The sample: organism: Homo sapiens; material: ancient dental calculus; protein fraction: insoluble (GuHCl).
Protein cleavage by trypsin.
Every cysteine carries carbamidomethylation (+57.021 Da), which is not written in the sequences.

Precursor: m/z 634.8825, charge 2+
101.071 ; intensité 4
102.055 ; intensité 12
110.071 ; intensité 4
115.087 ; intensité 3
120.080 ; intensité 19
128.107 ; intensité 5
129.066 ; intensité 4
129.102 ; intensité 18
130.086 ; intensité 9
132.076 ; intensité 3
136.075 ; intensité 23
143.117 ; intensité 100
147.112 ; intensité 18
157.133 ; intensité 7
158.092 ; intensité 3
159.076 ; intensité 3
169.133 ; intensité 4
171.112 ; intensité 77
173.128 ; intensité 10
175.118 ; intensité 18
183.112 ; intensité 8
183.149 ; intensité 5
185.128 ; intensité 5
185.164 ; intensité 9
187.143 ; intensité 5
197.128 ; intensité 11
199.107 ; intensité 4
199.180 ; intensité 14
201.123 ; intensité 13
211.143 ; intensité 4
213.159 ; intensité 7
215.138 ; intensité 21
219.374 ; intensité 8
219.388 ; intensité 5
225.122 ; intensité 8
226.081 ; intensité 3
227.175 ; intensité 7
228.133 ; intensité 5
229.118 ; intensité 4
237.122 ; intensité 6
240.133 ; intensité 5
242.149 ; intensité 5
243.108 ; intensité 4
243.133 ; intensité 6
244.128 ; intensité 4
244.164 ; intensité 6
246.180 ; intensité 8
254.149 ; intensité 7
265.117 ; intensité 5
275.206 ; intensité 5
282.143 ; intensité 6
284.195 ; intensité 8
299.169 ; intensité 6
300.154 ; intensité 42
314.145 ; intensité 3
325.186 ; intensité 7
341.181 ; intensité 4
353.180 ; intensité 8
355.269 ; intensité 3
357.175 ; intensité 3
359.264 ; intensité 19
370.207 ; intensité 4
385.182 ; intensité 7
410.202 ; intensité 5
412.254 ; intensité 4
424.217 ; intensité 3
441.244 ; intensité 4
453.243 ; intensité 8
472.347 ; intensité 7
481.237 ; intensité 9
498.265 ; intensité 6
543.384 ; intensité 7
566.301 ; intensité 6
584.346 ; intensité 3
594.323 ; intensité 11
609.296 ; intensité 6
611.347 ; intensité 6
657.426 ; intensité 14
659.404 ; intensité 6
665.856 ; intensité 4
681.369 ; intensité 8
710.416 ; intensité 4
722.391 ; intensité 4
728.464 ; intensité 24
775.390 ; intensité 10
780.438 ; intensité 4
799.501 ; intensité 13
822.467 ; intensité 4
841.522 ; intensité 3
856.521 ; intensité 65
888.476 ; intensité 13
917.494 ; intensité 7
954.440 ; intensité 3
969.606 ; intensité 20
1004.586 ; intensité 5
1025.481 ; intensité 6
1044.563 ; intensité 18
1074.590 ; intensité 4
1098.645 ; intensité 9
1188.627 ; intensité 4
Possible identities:
  GIQ[+0.9840]LGAANALLVK (confidence 0.99)
Share of listed intensity explained: 57%
Precursor neutral mass: 1267.750 Da
Peak identities:
147.112,y1
246.180,y2
359.264,y3
472.347,y4
543.384,y5
657.426,y6
728.464,y7
799.501,y8
856.521,y9
969.606,y10
1098.645,y11
171.112,b2
300.154,b3
129.102,y1-18
130.086,y1-17
282.143,b3-18
594.323,b7-18
143.117,a2
101.071,internal GA-28
129.066,internal GA
157.133,internal AL-28
185.128,internal AL
185.164,internal LV-28
199.180,internal LL-28
213.159,internal LV
215.138,internal IQ[+0.9840]-28
227.175,internal LL
242.149,internal LGA
243.133,internal IQ[+0.9840]
299.169,internal NAL
314.145,internal GAAN
370.207,internal ANAL
412.254,internal NALL